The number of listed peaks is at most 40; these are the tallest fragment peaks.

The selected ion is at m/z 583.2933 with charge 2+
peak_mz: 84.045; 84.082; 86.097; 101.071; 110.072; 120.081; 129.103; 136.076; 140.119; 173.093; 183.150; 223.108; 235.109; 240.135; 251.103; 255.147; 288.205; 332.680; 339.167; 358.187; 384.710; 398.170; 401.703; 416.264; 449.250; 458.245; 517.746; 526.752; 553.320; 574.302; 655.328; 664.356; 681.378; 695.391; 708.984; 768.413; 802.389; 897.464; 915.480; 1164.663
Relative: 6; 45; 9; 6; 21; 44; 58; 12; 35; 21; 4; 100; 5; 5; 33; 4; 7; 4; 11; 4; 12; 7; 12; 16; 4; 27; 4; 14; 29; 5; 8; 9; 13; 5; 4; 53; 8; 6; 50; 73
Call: SYFSQHQRI
Assignment confidence: 99%
Lower-ranked matches: none found
Molecular formula: C52H76N16O15 | Calculated mass: 1164.5676 Da | Matched intensity: 60% | Backbone bonds with an ion: 7 of 8 | Source protein: Zinc finger protein 829 (ZNF829, Q3KNS6) | Position in protein: 225-233 | Species: Homo sapiens | Order not shown by the fragments: S1-Y2
Fragment matches: 84.045: imm Q-NH3; 86.097: imm L/I; 101.071: imm Q; 110.072: imm H; 120.081: imm F; 136.076: imm Y; 223.108: a2; 235.109: internal FS; 251.103: b2; 288.205: y2; 332.680: y5-NH3^2+; 384.710: y6^2+; 398.170: b3; 416.264: y3; 458.245: y7^2+; 517.746: b8^2+; 553.320: y4; 664.356: y5-NH3; 681.378: y5; 768.413: y6; 897.464: y7-H2O; 915.480: y7

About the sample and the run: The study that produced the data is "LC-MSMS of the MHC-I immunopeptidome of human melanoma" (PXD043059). The sample material stems from Homo sapiens. Sample conditions: extract: MHC class I immunoprecipitated peptides. The peptides were analyzed without enzymatic digestion. These spectra were measured on orbitrap.